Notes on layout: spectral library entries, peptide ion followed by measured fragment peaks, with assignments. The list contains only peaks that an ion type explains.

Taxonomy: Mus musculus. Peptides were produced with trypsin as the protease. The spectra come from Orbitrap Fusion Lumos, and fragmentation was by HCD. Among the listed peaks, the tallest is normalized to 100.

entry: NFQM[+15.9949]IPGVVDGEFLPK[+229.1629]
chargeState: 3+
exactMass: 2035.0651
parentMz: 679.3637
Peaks
120.081: 20 "immonium F"
155.082: 4 "internal PG"
173.056: 2 "internal DG"
187.071: 2 "internal GE"
215.103: 2 "internal VD"
230.170: 9 "intact tag"
234.124: 3 "a2"
237.168: 9 "y2++"
254.150: 5 "internal PGV"
262.119: 2 "b2"
272.124: 2 "internal VDG"
276.101: 4 "internal QM[+15.9949]"
276.134: 1 "internal FQ"
302.099: 4 "internal DGE"
334.140: 1 "internal GEF"
353.219: 3 "internal PGVV"
373.151: 1 "b3-NH3"
376.276: 19 "y1"
389.186: 1 "internal QM[+15.9949]I"
390.178: 8 "b3"
401.167: 1 "internal VDGE"
423.170: 1 "internal FQM[+15.9949]"
468.246: 6 "internal PGVVD"
473.215: 1 "b4-CH4SO"
473.329: 100 "y2"
520.187: 2 "b4-NH3"
525.267: 1 "internal PGVVDG"
537.213: 14 "b4"
586.299: 2 "b5-CH4SO"
586.413: 7 "y3"
622.302: 3 "a5"
633.271: 2 "b5-NH3"
650.297: 6 "b5"
733.481: 4 "y4"
804.371: 3 "b7"
875.444: 1 "a8"
903.439: 4 "b8"
919.545: 1 "y6"
1034.572: 1 "y7"
1035.574: 1 "y7 M+1"
How sure: 99%

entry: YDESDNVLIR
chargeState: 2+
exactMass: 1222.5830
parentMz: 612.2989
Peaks
136.076: 100 "immonium Y"
158.092: 2 "y1-NH3"
175.119: 22 "y1"
186.124: 1 "internal NV-CO"
199.071: 2 "internal ES-H2O"
199.181: 3 "internal LI-CO"
214.119: 2 "internal NV"
217.082: 4 "internal ES"
227.176: 2 "internal LI"
230.077: 3 "internal DN"
245.077: 6 "internal DE"
251.103: 25 "a2"
271.177: 5 "y2-NH3"
279.098: 17 "b2"
288.203: 9 "y2"
314.098: 2 "internal DES-H2O"
317.109: 4 "internal SDN"
327.203: 3 "internal NVL"
329.146: 4 "internal DNV"
332.109: 2 "internal DES"
384.261: 5 "y3-NH3"
401.287: 18 "y3"
408.140: 1 "b3"
416.178: 5 "internal SDNV"
442.230: 2 "internal DNVL"
446.152: 2 "internal ESDN"
447.136: 1 "internal DESD"
500.356: 9 "y4"
597.372: 4 "y5-NH3"
614.399: 43 "y5"
712.399: 2 "y6-NH3"
729.426: 16 "y6"
798.448: 3 "y7-H2O"
799.431: 2 "y7-NH3"
816.458: 42 "y7"
927.489: 14 "y8-H2O"
928.475: 2 "y8-NH3"
945.500: 45 "y8"
1042.517: 4 "y9-H2O"
1043.500: 2 "y9-NH3"
1060.527: 45 "y9"
How sure: 99%

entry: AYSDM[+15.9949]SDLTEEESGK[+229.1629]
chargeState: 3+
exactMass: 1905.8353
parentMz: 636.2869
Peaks
136.076: 34 "immonium Y"
203.103: 5 "internal TE-CO"
207.113: 27 "a2"
213.087: 7 "internal TE-H2O"
217.152: 3 "y2++"
230.170: 29 "intact tag"
231.097: 12 "internal TE"
235.074: 4 "internal M[+15.9949]S"
235.108: 7 "b2"
241.082: 18 "internal EE-H2O"
259.092: 10 "internal EE"
260.668: 6 "y3++"
263.070: 4 "internal DM[+15.9949]"
332.091: 4 "internal SDM[+15.9949]-H2O"
350.102: 15 "internal SDM[+15.9949]"
376.276: 44 "y1"
433.297: 86 "y2"
465.129: 6 "internal DM[+15.9949]SD"
502.319: 4 "y3-H2O"
520.329: 100 "y3"
561.299: 6 "y8++"
584.202: 4 "b5"
631.360: 13 "y4-H2O"
649.372: 41 "y4"
760.402: 8 "y5-H2O"
768.250: 5 "b7-H2O"
778.413: 17 "y5"
786.261: 9 "b7"
889.443: 4 "y6-H2O"
907.455: 6 "y6"
982.382: 3 "b9-H2O"
How sure: 99%

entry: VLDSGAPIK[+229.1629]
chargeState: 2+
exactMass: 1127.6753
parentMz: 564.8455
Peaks
145.061: 2 "internal SG"
185.056: 1 "internal DS-H2O"
185.165: 18 "a2"
201.123: 2 "internal LD-CO"
203.066: 2 "internal DS"
213.160: 6 "b2"
216.098: 5 "internal SGA"
229.118: 3 "internal LD"
230.170: 14 "intact tag"
242.077: 9 "internal DSG-H2O"
260.088: 5 "internal DSG"
298.140: 1 "internal LDS-H2O"
316.150: 1 "internal LDS"
328.187: 4 "b3"
331.125: 12 "internal DSGA"
376.276: 38 "y1"
489.360: 10 "y2"
586.413: 100 "y3"
657.449: 10 "y4"
714.471: 11 "y5"
801.503: 13 "y6"
898.519: 2 "y7-H2O"
916.529: 19 "y7"
How sure: 99%

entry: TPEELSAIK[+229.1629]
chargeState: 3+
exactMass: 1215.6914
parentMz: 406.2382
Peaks
171.113: 5 "a2"
181.097: 2 "b2-H2O"
199.108: 15 "b2"
227.103: 17 "internal PE"
230.170: 15 "intact tag"
231.098: 2 "internal EE-CO"
241.082: 2 "internal EE-H2O"
259.093: 4 "internal EE"
310.140: 7 "b3-H2O"
328.150: 11 "b3"
338.135: 1 "internal PEE-H2O"
354.166: 1 "internal EEL-H2O"
356.145: 22 "internal PEE"
359.249: 3 "y1-NH3"
372.177: 1 "internal EEL"
376.276: 100 "y1"
429.198: 4 "a4"
439.182: 4 "b4-H2O"
457.193: 14 "b4"
469.229: 5 "internal PEEL"
489.360: 20 "y2"
542.282: 2 "a5"
552.266: 2 "b5-H2O"
560.397: 4 "y3"
570.277: 2 "b5"
639.298: 4 "b6-H2O"
How sure: 99%

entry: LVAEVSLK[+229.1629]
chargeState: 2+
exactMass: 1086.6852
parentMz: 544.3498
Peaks
230.170: 30 "intact tag"
282.145: 5 "internal VAE-H2O"
284.197: 35 "b3"
300.156: 2 "internal VAE"
359.249: 2 "y1-NH3"
376.276: 79 "y1"
478.803: 2 "y7-H2O++"
489.359: 2 "y2"
786.492: 6 "y5-H2O"
804.503: 100 "y5"
974.607: 2 "y7"
How sure: 85%